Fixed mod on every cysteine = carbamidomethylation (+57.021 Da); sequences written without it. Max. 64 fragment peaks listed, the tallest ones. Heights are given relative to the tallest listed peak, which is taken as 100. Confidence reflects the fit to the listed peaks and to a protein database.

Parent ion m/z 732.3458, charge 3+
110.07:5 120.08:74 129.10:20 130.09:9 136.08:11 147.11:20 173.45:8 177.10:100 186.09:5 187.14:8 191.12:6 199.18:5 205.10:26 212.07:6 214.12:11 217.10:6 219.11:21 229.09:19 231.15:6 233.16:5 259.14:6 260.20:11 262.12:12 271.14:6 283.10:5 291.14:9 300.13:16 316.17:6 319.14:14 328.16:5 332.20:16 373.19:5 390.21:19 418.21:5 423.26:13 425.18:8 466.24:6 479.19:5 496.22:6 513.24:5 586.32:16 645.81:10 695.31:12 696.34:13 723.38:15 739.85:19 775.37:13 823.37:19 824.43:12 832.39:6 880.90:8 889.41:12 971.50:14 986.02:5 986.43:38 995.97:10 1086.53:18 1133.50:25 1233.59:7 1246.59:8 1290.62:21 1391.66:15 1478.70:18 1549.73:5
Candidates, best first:
#1 GFGGVNNASTGFDFTHYYIK (secure, 99%)
PTMs: none | Mass error: +1.6 ppm | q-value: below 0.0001 | Stretches of unproven order: G1-F2
Ions assigned:
110.07 5 immonium H
120.08 74 immonium F
129.10 20 y1-H2O
130.09 9 y1-NH3
136.08 11 immonium Y
147.11 20 y1
173.45 8 ?
177.10 100 a2
186.09 5 internal NA
187.14 8 ?
191.12 6 ?
199.18 5 ?
205.10 26 b2
212.07 6 ?
214.12 11 internal VN
217.10 6 ?
219.11 21 ?
229.09 19 internal NN
231.15 6 ?
233.16 5 ?
259.14 6 ?
260.20 11 y2
262.12 12 b3
271.14 6 internal GVN
283.10 5 ?
291.14 9 a4
300.13 16 internal NNA
316.17 6 ?
319.14 14 b4
328.16 5 internal VNN
332.20 16 ?
373.19 5 ?
390.21 19 a5
418.21 5 b5
423.26 13 y3
425.18 8 ?
466.24 6 ?
479.19 5 ?
496.22 6 ?
513.24 5 ?
586.32 16 y4
645.81 10 y10++
695.31 12 ?
696.34 13 y11++
723.38 15 y5
739.85 19 y12++
775.37 13 y13++
823.37 19 ?
824.43 12 y6
832.39 6 y14++
880.90 8 y15-NH3++
889.41 12 y15++
971.50 14 y7
986.02 5 ?
986.43 38 ?
995.97 10 y18++
1086.53 18 y8
1133.50 25 ?
1233.59 7 y9
1246.59 8 ?
1290.62 21 y10
1391.66 15 y11
1478.70 18 y12
1549.73 5 y13

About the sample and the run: The study's record names Sulfurospirillum multivorans and Sulfurospirillum cavolei NBRC 109482. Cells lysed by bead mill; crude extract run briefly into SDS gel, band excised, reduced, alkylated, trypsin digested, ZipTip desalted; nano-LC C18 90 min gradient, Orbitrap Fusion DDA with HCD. Recorded for this sample: material: cells; extract: crude extract, short SDS gel cleanup. Digestion was done with trypsin. The fragmentation method was HCD, and the measurements were made on Orbitrap Fusion.